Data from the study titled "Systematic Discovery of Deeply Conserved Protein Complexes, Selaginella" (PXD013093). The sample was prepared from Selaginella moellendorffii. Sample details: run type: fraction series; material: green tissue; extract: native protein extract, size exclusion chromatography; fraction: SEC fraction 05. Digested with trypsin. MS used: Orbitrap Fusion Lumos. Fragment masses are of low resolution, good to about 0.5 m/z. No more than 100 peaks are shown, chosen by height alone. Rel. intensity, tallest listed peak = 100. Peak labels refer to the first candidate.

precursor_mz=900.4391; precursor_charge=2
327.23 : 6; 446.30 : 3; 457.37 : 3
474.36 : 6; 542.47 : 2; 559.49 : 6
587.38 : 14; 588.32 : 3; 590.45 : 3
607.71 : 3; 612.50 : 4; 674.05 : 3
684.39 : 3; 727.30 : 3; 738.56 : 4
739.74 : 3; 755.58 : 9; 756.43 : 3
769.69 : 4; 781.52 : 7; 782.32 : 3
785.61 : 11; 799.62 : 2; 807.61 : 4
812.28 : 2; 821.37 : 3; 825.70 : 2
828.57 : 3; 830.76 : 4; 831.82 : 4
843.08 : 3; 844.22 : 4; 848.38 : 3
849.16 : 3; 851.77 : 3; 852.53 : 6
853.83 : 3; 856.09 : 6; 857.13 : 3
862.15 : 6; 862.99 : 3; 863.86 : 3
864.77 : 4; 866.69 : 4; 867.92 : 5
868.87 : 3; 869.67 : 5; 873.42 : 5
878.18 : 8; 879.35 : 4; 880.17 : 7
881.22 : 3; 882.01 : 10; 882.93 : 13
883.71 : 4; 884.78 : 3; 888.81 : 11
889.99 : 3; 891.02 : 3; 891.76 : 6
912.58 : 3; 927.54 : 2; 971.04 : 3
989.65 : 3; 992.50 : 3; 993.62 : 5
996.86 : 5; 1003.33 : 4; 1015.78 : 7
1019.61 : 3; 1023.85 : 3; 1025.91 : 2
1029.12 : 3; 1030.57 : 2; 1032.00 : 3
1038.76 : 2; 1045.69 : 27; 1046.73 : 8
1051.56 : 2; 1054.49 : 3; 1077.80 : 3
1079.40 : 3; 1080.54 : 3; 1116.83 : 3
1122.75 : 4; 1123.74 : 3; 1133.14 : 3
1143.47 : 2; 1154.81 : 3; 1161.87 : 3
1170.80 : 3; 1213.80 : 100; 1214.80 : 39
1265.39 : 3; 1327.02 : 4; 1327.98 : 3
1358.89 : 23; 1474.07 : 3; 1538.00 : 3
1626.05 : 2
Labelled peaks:
- 785.61: y7
- 1045.69: y9
- 1116.83: y10
- 1213.80: y11
- 327.23: b3
- 474.36: b4
- 587.38: b5
- 684.39: b6
- 755.58: b7
- 852.53: b8
- 1015.78: b9
- 1626.05: b15
- 457.37: b4-NH3
- 738.56: b7-NH3
- 446.30: a4
- 559.49: a5
- 588.32: b5 M+1
- 756.43: b7 M+1
- 1046.73: y9 M+1
- 1214.80: y11 M+1
Potential peptides:
1. PNDFLPAPYPNEQAAR (0.99)
Modifications: none
Calculated mass: 1798.8638 Da
Precursor mass error: -0.1 ppm
Matched intensity: 45%
Bonds covered: 8 of 15
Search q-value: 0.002
Precursor neutral mass: 1798.864 Da
Stretches of unproven order: P1-D3, P10-A15